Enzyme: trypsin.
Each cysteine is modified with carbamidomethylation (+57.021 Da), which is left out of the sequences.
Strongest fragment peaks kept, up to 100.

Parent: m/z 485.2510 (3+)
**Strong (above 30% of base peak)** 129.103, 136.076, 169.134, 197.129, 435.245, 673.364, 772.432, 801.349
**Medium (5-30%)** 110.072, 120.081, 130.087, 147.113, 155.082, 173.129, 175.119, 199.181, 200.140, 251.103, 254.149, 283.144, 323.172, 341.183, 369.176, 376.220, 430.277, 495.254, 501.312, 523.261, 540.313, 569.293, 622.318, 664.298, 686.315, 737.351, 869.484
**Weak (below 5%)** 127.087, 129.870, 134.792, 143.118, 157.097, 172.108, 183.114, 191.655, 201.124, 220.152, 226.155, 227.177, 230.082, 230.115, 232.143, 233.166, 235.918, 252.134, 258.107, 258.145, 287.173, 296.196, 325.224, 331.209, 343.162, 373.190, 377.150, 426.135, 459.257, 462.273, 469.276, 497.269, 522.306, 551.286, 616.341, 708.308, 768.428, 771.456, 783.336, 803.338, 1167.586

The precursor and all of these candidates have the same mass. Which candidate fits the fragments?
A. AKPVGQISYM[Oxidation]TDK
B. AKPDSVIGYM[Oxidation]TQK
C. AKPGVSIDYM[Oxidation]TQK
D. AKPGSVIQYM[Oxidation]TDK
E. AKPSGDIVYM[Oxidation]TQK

C

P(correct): 99%
Assignments: 129.103 y1-18; 130.087 y1-17; 136.076 immonium Y; 147.113 y1; 183.114 b2-17; 200.140 b2; 258.145 y2-17; 376.220 y3; 459.257 y4-64; 522.306 b6-18; 523.261 y4; 540.313 b6; 622.318 y5-64; 686.315 y5; 737.351 y6-64; 768.428 b8; 783.336 y6-18; 801.349 y6
Another precursor seems to contribute: VPVGDAVVGR (2+, m/z 484.78): 175.119 y1; 197.129 b2; 232.143 y2; 296.196 b3; 331.209 y3; 430.277 y4; 501.312 y5; 616.341 y6; 673.364 y7; 772.432 y8; 869.484 y9